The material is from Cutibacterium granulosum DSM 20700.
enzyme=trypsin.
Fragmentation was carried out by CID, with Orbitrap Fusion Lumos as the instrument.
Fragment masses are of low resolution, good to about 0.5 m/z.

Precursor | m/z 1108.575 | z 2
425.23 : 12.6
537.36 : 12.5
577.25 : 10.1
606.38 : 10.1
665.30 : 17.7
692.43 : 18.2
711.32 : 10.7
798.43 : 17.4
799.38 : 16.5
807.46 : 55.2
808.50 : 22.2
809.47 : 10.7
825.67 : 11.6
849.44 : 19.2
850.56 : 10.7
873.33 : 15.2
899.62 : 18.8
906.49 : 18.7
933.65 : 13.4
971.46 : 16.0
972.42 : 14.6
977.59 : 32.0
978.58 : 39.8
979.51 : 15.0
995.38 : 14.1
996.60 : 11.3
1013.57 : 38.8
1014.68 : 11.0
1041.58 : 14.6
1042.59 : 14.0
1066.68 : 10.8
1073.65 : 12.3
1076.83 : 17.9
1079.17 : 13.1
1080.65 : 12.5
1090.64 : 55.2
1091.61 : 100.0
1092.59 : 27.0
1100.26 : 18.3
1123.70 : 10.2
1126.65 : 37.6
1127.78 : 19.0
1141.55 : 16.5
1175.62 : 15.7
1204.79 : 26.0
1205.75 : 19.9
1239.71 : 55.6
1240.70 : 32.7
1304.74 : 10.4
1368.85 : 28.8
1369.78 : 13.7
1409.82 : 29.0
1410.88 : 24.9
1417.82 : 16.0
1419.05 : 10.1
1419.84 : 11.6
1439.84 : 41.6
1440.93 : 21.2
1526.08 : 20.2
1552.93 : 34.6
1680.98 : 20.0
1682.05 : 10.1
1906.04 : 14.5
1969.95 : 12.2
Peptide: ALKDQGADLEVVAVN(deam)DLTDTK (prob. 0.90)
Modified residues: deamidation on N15
Molecular formula: C94H158N24O37
Theoretical neutral mass: 2215.1220 Da
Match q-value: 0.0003
Protein's organism: Cutibacterium granulosum
Neutral mass: 2215.135 Da
Fragment matches: 577.25 y5; 692.43 y6; 807.46 y7; 906.49 y8; 977.59 y9; 1175.62 y11; 1304.74 y12; 1417.82 y13; 1041.58 b10; 1239.71 b12; 1409.82 b14; 1123.70 b11-NH3; 1013.57 a10; 808.50 y7 M+1; 1240.70 b12 M+1; 1410.88 b14 M+1